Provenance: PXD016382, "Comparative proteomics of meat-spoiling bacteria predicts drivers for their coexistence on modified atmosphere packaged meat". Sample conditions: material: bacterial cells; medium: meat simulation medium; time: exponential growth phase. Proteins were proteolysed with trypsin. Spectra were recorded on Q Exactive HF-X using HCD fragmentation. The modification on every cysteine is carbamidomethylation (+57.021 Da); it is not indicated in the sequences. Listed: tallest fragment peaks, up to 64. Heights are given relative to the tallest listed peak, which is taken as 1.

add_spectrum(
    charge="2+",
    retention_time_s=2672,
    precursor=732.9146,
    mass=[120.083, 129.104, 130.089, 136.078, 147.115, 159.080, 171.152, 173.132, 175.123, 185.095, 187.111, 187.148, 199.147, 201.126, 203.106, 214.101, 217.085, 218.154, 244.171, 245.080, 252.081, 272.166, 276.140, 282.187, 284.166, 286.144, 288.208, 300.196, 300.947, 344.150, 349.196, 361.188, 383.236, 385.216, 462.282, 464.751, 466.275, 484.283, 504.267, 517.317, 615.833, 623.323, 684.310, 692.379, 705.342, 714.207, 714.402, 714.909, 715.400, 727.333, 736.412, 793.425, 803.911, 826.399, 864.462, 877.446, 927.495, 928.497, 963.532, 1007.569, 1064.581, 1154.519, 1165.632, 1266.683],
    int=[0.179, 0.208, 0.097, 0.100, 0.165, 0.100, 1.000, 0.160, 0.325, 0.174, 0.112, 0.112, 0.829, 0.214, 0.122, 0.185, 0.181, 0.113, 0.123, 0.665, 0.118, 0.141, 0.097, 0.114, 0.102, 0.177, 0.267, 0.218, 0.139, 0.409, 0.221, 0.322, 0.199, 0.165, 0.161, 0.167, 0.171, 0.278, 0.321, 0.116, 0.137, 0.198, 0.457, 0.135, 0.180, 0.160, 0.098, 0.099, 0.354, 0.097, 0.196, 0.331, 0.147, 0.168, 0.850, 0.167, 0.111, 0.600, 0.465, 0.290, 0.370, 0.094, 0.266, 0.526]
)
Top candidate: VVTTTVATTEIMAK
Confidence: 0.99
PTMs: none
Calculated monoisotopic mass: 1463.7905 Da
Precursor mass error: +16.5 ppm
Intensity explained: 46%
Backbone bonds with an ion: 11 of 13
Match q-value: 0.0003
Order not shown by the fragments: T9-E10
Matched peaks: 171.152 (a2), 864.462 (y8), 199.147 (b2), 1266.683 (y12), 963.532 (y9), 1064.581 (y10), 793.425 (y7), 484.283 (b5-18), 1165.632 (y11), 349.196 (y3), 300.196 (b3), 201.126 (y2-17), 129.104 (y1-18), 383.236 (b4-18), 185.095 (TT-18 internal), 147.115 (y1), 462.282 (y4), 272.166 (TVA internal), 692.379 (y6), 203.106 (TT internal), 282.187 (b3-18), 218.154 (y2), 130.089 (y1-17)